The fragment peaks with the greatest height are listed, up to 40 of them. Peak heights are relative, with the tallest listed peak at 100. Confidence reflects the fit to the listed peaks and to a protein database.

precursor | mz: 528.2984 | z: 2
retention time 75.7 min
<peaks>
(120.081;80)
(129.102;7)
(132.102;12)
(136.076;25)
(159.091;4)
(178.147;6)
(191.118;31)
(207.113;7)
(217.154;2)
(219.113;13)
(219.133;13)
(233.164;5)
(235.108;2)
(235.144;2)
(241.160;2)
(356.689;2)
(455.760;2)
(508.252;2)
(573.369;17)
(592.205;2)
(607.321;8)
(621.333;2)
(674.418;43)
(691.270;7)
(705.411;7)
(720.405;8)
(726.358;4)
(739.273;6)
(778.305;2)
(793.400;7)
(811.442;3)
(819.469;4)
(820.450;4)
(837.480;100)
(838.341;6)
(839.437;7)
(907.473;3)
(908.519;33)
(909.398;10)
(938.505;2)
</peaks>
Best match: FAYTSRIVV
Conf.: 99%
Mods: none
Matched intensity: 75%
Protein's organism: Homo sapiens
Observed mass: 1054.582 Da
Residues the ladder does not order: S5-R6
Annotation: {"F immonium": 120.08, "Y immonium": 136.08, "a2": 191.12, "int(AY-CO)": 207.11, "y2": 217.15, "b2": 219.11, "int(AY)": 235.11, "int(YTSR)": 508.25, "y5": 573.37, "y6": 674.42, "b6": 726.36, "a7": 811.44, "y7-H2O": 819.47, "y7-NH3": 820.45, "y7": 837.48, "b7": 839.44, "y8": 908.52, "b8": 938.51}

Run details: Sample organism: Homo sapiens. Conditions of this sample: strain: CD4.221 HLA-C*03:03 transfectant; material: B cell line cells; treatment: HIV-1 NL4-3 infection; extract: HLA class I-bound peptides (W6/32 immunoprecipitation). Sample preparation did not include digestion with a protease. The experiment used Orbitrap Fusion Lumos as its mass spectrometer.